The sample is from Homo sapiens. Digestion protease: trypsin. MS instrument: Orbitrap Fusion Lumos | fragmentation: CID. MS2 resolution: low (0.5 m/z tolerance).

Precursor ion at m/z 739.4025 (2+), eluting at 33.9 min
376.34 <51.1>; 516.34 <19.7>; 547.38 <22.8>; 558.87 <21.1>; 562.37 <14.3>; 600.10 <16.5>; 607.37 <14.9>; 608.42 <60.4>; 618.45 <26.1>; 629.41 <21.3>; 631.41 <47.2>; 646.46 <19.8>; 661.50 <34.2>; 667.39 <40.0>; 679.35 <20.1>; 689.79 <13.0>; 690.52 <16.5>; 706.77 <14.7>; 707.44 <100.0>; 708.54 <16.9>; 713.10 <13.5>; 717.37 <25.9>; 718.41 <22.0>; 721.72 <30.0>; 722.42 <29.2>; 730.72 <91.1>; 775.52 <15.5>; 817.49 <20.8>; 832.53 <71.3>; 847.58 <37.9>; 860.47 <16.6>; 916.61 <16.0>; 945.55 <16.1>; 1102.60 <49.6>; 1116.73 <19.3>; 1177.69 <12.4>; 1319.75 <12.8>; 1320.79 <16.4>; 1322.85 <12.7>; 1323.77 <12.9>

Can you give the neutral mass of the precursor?
1476.790 Da, calculated as (m/z − 1.00728) × 2.

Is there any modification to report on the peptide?
Affirmative: a TMT 6/10/11-plex tag on K12.

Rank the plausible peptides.
VYVGNLGNNGNK(+229.16) (99%)

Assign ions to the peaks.
y1 376.34
b5-NH3 516.34
y3 547.38
y9++ 558.87
y10++ 608.42
a6 618.45
b6-NH3 629.41
b6 646.46
y4 661.50
precursor-H2O++ 730.72
y5 775.52
b8 817.49
y6 832.53
y7 945.55
b11 1102.60
y9 1116.73

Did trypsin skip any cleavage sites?
None were missed.

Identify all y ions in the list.
y1, y3, y4, y5, y6, y7, y9 and y10.

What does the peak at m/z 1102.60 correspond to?
At m/z 1102.60: b11, corresponding to the first 11 residues (VYVGNLGNNGN), charge 1+.

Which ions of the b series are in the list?
b6, b8 and b11.